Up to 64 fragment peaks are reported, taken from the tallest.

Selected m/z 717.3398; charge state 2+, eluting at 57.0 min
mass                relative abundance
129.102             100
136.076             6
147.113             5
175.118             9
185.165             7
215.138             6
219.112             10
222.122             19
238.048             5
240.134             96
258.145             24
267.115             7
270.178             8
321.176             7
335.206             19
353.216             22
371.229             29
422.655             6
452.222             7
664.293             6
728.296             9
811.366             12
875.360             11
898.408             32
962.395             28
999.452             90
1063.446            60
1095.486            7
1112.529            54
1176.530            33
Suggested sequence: EKITSFM[Oxidation]ENYR - 0.99
Modifications: oxidation on M7 | Precursor error: -0.4 ppm | Cleavages seen: 7 of 10 | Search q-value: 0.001 | Measured neutral mass: 1432.665 Da | Residues whose order the peaks leave open: E1-K2, M7-E8, N9-Y10
Explained peaks:
y1+: 175.118
y3+: 452.222
y5+: 728.296
y6+: 875.360
y7+: 962.395
y8+: 1063.446
y9+: 1176.530
b2+: 258.145
b3+: 371.229
y6-CH4SO+: 811.366
y8-CH4SO+: 999.452
y9-CH4SO+: 1112.529
b2-H2O+: 240.134
b3-H2O+: 353.216
int(IT): 215.138
immonium Y: 136.076

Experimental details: Proteolysis was carried out with trypsin. Which instrument? Q Exactive Plus.